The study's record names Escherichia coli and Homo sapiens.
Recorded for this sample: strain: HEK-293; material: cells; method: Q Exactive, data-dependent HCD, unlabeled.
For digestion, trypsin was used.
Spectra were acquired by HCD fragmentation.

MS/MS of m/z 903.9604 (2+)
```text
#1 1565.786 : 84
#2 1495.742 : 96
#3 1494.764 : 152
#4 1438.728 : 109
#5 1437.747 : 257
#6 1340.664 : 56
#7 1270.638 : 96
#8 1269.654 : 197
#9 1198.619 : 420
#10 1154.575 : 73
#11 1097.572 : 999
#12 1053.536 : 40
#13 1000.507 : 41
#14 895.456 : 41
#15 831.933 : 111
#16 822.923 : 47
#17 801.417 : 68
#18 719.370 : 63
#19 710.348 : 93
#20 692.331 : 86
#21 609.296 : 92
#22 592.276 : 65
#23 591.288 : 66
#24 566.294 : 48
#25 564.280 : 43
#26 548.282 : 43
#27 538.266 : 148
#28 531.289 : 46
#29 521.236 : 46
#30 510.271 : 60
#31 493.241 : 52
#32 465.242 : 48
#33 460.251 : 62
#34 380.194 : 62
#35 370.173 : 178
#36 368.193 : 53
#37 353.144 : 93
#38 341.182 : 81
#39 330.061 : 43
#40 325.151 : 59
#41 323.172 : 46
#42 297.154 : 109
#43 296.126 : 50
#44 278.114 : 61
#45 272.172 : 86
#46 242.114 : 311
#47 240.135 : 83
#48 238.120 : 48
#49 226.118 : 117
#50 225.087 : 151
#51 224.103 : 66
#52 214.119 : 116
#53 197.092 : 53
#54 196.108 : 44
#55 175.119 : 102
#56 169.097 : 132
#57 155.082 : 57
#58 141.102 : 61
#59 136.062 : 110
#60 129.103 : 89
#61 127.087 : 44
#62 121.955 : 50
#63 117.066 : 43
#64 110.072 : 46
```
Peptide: (+57.02)-SPAGPAATPAQAQAASTPR
Confidence: uncertain, 60%
Measured neutral mass: 1805.906 Da
Assigned peaks: y11 = 1097.572, y12 = 1198.619, b2 = 242.114, y15 = 1437.747, y13 = 1269.654, b4 = 370.173, y16 = 1494.764, b6 = 538.266, internal PA = 169.097, internal PAG = 226.118, a2 = 214.119, y18 2+ = 831.933, internal PAQ = 297.154, y1 = 175.119, b8 = 710.348, b7 = 609.296, b8-H2O = 692.331, y2 = 272.172, y17 = 1565.786, internal PAA = 240.135, internal PAAT = 341.182, y8 = 801.417, b7-H2O = 591.288, b2-H2O = 224.103, y15 2+ = 719.370, y4 = 460.251, internal PA-CO = 141.102, a6 = 510.271, internal GP = 155.082, internal PAQA = 368.193, y9 2+ = 465.242, y18-H2O 2+ = 822.923, y5 = 531.289, internal PAGP = 323.172, internal GP-CO = 127.087, a1 = 117.066, parent-NH3 2+ = 895.456, y10 = 1000.507